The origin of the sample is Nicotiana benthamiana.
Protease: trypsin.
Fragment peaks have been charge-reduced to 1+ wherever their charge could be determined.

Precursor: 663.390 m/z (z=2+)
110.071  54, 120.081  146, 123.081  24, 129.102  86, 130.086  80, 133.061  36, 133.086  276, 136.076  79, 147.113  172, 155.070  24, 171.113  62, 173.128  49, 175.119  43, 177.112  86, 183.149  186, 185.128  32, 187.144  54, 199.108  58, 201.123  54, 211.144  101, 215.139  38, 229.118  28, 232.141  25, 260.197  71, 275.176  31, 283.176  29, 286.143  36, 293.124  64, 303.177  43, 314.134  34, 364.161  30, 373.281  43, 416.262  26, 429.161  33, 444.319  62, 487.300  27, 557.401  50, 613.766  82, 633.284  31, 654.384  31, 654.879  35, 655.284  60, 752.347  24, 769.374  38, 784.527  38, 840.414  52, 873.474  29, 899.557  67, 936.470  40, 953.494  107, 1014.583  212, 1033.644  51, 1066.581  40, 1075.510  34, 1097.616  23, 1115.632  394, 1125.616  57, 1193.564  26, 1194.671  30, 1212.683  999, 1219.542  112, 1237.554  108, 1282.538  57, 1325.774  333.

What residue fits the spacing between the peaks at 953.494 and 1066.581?
The observed gap, 113.087, agrees with the residue mass of leucine or isoleucine (L/I), 113.084.

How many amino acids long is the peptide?
It contains 12 residues.

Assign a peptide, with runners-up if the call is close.
LPTDDNLLALIK
Match confidence: 0.99

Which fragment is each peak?
1212.683 (y11), 1115.632 (y10), 1325.774 (prec), 1014.583 (y9), 183.149 (a2), 147.113 (y1), 953.494 (b9), 211.144 (b2), 129.102 (y1-H2O), 130.086 (y1-NH3), 260.197 (y2), 899.557 (y8), 171.113 (int PT-CO), 444.319 (y4), 199.108 (int PT), 557.401 (y5), 373.281 (y3), 936.470 (b9-NH3), 1066.581 (b10), 784.527 (y7), 769.374 (b7), 654.879 (prec-NH3²⁺), 314.134 (int PTD), 429.161 (int PTDD), 185.128 (int LA), 654.384 (prec-H2O²⁺), 1194.671 (y11-H2O), 752.347 (b7-NH3), 1097.616 (y10-H2O)

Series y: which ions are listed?
y1, y2, y3, y4, y5, y7, y8, y9, y10 and y11.

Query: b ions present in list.
b2, b7, b9 and b10.